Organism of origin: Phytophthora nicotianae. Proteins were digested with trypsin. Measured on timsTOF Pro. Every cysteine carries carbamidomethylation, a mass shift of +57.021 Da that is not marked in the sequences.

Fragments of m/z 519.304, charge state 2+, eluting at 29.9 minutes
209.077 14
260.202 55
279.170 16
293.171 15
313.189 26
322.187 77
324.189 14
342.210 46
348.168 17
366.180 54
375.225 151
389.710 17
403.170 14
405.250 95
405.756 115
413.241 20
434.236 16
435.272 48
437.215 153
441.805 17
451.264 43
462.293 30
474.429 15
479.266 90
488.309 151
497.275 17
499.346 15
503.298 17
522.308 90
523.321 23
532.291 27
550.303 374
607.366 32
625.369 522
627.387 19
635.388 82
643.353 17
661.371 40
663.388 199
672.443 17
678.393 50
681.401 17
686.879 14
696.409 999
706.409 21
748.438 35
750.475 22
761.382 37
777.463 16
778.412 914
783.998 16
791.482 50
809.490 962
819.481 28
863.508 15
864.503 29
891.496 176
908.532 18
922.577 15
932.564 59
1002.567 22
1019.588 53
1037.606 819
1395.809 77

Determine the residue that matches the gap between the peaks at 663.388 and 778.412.
Measured gap 115.024 versus residue mass 115.027: a match to aspartate (D).

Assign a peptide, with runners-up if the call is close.
* DLLAHLDLK - firm

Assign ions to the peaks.
375.225 -> y3; 488.309 -> y4; 625.369 -> y5; 313.189 -> y5(2+); 696.409 -> y6; 809.490 -> y7; 405.250 -> y7(2+); 922.577 -> y8; 413.241 -> b4; 550.303 -> b5; 663.388 -> b6; 778.412 -> b7; 389.710 -> b7(2+); 891.496 -> b8; 607.366 -> y5-18; 678.393 -> y6-18; 791.482 -> y7-18; 324.189 -> b3-18; 532.291 -> b5-18; 522.308 -> a5; 635.388 -> a6; 863.508 -> a8; 1037.606 -> precursor; 322.187 -> int(LAH); 366.180 -> int(HLD); 435.272 -> int(LLAH); 437.215 -> int(AHLD); 479.266 -> int(HLDL)